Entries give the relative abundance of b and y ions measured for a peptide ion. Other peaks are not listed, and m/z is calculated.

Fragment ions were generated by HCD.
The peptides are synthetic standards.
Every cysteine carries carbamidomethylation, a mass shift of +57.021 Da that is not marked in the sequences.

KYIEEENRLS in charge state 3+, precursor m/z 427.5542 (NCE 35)
106.0499; 35 [y1]
219.1339; 6 [y2]
292.1656; 19 [b2]
375.2350; 21 [y3]
405.2496; 53 [b3]
489.2780; 100 [y4]
531.7643; 13 [b8++]
534.2922; 19 [b4]
618.3206; 38 [y5]
663.3348; 10 [b5]
747.3632; 9 [y6]

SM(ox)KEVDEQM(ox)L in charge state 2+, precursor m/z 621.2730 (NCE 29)
132.1019; 20 [y1]
235.0747; 37 [b2]
279.1373; 100 [y2]
363.1697; 12 [b3]
407.1959; 18 [y3]
418.1787; 10 [b7++]
482.2080; 66 [b8++]
492.2122; 31 [b4]
555.7257; 73 [b9++]
591.2807; 56 [b5]
651.2654; 8 [y5]
706.3076; 39 [b6]
835.3502; 26 [b7]
963.4088; 41 [b8]
1007.4714; 25 [y8]
1110.4442; 10 [b9]

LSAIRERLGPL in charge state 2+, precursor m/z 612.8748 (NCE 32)
132.1019; 2 [y1]
201.1234; 8 [b2]
229.1547; 23 [y2]
272.1605; 4 [b3]
286.1761; 8 [y3]
385.2445; 3 [b4]
413.7483; 9 [b7++]
470.2903; 2 [b8++]
477.2982; 3 [y8++]
498.8011; 6 [b9++]
512.8167; 3 [y9++]
541.3456; 4 [b5]
547.3275; 7 [b10++]
555.3613; 7 [y5]
556.3328; 100 [y10++]
670.3882; 4 [b6]
684.4039; 11 [y6]

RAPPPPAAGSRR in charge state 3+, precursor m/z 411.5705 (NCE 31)
163.1028; 24 [b3++]
175.1190; 100 [y1]
211.6292; 53 [b4++]
228.1455; 73 [b2]
260.1555; 43 [b5++]
273.6590; 9 [y5++]
308.6819; 16 [b6++]
325.1983; 99 [b3]
344.2005; 9 [b7++]
357.7039; 15 [y7++]
406.2303; 76 [y8++]
418.2521; 8 [y3]
422.2510; 19 [b4]
454.7567; 32 [y9++]
475.2736; 26 [y4]
503.2831; 60 [y10++]
529.7963; 12 [b11++]
538.8016; 53 [y11++]
546.3107; 23 [y5]
617.3478; 22 [y6]
714.4006; 43 [y7]
811.4533; 10 [y8]

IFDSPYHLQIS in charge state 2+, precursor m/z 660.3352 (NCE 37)
106.0499; 20 [y1]
110.0706; 100 [immonium H]
219.1339; 48 [y2]
261.1598; 82 [b2]
347.1925; 10 [y3]
376.1867; 48 [b3]
460.2766; 5 [y4]
463.2187; 7 [b4]
560.2715; 6 [b5]
597.3355; 76 [y5]
723.3348; 6 [b6]
760.3988; 8 [y6]
857.4516; 43 [y7]
860.3937; 94 [b7]
944.4836; 39 [y8]
973.4778; 32 [b8]
1059.5105; 39 [y9]
1101.5364; 50 [b9]
1206.5790; 26 [y10]

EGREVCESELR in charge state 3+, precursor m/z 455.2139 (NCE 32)
175.1190; 27 [y1]
187.0713; 1 [b2]
252.6425; 2 [y4++]
286.1454; 2 [b5++]
288.2030; 65 [y2]
343.1725; 7 [b3]
397.1791; 3 [y6++]
417.2456; 31 [y3]
472.2150; 14 [b4]
504.2776; 100 [y4]
571.2834; 26 [b5]
589.2852; 2 [y9++]
617.7959; 14 [y10++]
633.3203; 74 [y5]
731.3141; 9 [b6]
793.3509; 27 [y6]
860.3567; 3 [b7]